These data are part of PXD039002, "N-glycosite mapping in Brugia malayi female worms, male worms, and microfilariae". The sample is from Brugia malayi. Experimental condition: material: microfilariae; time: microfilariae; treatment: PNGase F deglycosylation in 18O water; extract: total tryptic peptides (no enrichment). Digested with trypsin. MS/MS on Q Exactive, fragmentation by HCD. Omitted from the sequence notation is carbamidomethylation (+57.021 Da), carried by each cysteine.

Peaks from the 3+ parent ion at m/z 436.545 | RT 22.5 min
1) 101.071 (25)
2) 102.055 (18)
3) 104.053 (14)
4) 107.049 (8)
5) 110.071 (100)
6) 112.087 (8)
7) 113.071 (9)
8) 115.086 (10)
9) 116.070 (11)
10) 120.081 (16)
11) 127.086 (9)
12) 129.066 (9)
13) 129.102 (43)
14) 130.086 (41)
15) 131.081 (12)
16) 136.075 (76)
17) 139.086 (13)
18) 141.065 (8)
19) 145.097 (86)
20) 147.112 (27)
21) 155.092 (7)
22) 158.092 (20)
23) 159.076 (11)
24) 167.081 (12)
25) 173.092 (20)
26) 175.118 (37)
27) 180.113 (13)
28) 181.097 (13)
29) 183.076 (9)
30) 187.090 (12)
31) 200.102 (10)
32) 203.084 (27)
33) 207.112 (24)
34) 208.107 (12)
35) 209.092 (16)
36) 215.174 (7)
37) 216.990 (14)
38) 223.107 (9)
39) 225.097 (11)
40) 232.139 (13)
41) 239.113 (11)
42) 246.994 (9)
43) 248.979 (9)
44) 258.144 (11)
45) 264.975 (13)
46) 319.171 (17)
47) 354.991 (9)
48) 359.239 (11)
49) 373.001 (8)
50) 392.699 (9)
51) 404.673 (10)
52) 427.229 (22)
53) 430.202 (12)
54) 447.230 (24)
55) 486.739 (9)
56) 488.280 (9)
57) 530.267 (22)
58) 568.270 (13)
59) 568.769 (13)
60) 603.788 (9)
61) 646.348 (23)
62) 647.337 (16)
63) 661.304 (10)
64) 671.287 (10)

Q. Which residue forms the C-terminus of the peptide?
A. Lysine, K.

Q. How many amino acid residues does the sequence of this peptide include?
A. It contains 12 residues.

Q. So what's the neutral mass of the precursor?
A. 1306.613 Da; that is (m/z − 1.00728) times 3.

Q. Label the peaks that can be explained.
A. imm. E (102.06); imm. H (110.07); y1-H2O (129.10); y1-NH3 (130.09); imm. Y (136.08); a2 (145.10); y1 (147.11); b2 (173.09); y2-H2O (258.14); y7++ (392.70); y9++ (486.74); y10++ (568.27); y10++ isotope (568.77); y11++ (603.79); y6 (647.34)

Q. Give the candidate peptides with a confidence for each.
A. TAYSTHSGNLEK (prob. 0.99)

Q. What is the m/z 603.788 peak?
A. m/z 603.788 is labelled y11++, which refers to the last 11 residues (AYSTHSGNLEK), charge 2+.

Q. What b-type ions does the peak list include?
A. b2.

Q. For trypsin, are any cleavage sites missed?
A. There are none.

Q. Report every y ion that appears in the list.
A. y1, y6, y7, y9, y10 and y11.